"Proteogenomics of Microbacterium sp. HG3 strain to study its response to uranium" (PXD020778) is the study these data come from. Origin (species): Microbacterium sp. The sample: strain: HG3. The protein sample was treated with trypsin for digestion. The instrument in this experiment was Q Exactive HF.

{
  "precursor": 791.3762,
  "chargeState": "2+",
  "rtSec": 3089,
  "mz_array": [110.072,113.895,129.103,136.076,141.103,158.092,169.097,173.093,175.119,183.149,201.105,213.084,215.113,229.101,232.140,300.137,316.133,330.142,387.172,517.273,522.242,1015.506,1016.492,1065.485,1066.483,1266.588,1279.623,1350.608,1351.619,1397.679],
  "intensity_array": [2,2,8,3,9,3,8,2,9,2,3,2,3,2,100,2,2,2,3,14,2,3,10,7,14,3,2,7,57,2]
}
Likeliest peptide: APMSYPFRDGLDGR - strong
Modified residues: none | Calculated mass: 1580.7406 Da | Explained intensity: 62% | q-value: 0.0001 | Residues the ladder does not order: A1-P2, Y5-D9, G10-D12
Explained peaks:
175.12  y1 +R
232.14  y2 +G
517.27  y5 +GLD
169.10  b2 +AP
300.14  b3 +M
387.17  b4 +S
1065.49  b9
1350.61  b12 +GLD
158.09  y1-NH3
215.11  y2-NH3
330.14  y3-NH3
1015.51  y9-NH3
141.10  a2
201.11  int. PM-CO
229.10  int. PM
316.13  int. PMS
136.08  imm Y